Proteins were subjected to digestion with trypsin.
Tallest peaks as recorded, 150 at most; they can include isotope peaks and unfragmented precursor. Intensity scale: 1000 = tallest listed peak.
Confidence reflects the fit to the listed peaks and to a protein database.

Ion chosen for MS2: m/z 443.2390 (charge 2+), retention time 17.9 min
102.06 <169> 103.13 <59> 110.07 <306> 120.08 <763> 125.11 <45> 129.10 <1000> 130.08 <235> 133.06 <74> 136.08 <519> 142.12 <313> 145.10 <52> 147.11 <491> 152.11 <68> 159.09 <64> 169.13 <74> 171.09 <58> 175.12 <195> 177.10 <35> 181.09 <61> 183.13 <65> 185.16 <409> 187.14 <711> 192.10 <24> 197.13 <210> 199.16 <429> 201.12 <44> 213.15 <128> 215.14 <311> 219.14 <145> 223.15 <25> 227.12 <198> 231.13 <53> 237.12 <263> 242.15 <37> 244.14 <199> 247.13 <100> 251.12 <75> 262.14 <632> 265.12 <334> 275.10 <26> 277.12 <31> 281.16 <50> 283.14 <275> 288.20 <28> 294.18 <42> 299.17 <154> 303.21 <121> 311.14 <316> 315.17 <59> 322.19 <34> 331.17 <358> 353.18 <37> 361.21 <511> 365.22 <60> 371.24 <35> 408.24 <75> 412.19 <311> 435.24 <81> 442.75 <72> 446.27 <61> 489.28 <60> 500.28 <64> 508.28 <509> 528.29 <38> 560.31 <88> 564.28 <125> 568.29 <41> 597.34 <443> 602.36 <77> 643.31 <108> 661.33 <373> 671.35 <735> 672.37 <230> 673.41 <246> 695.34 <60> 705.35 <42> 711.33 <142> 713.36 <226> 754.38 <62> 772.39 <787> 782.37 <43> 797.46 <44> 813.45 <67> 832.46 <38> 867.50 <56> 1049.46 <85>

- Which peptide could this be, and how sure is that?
  1. ITYFVDK (prob. 99%)

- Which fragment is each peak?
  - y1-18, 129.10
- y6, 772.39
- imm. F, 120.08
- y5, 671.35
- y2, 262.14
- imm. Y, 136.08
- y3, 361.21
- y4, 508.28
- y1, 147.11
- b2, 215.14
- int. TYF, 412.19
- b2-18, 197.13
- y6-18, 754.38

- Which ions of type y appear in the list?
  y1, y2, y3, y4, y5 and y6.